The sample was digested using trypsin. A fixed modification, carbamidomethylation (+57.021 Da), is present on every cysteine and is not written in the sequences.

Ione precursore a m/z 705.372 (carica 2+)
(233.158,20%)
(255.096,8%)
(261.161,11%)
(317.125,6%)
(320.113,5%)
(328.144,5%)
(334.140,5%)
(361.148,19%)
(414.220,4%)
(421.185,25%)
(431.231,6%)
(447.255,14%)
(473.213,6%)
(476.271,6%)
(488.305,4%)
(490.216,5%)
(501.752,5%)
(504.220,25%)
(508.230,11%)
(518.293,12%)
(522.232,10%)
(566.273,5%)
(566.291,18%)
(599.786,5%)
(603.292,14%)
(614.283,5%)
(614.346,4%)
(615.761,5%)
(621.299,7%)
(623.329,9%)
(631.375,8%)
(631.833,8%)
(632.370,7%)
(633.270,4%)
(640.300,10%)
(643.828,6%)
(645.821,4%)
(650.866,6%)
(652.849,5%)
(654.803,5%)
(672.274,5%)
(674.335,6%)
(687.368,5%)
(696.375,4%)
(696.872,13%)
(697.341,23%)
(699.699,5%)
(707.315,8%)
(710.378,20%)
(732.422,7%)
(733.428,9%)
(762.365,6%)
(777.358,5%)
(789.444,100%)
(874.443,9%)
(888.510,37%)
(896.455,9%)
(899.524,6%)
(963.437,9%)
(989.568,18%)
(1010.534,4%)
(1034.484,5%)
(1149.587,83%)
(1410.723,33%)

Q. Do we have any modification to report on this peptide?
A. No, nothing to report.

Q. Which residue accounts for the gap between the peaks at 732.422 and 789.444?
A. The separation is 57.022, consistent with glycine (G) at residue mass 57.021.

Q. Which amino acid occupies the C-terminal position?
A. K, lysine.

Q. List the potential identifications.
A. {"FICTVGTLAQTAK": "near certain"}

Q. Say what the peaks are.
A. y8 (789.444) | y11 (1149.587) | y9 (888.510) | b3 (421.185) | b4-H2O (504.220) | y11-H2O++ (566.291) | y10 (989.568) | b5-H2O (603.292) | y4 (447.255) | precursor-NH3++ (696.872) | y5 (518.293) | b2 (261.161) | b4 (522.232) | b8-H2O (874.443) | y12-NH3++ (623.329) | y12++ (631.833) | y6 (631.375) | y7 (732.422) | b5 (621.299) | y6-NH3 (614.346) | precursor-H2O++ (696.375)

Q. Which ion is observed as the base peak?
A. At m/z 789.444: y8, corresponding to the last 8 residues (GTLAQTAK), charge 1+.

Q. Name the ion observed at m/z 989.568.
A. The m/z 989.568 peak is y10, meaning the last 10 residues (TVGTLAQTAK), charge 1+.

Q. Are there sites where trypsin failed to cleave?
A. Missed cleavages: none.

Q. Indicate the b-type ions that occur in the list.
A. b2, b3, b4 and b5.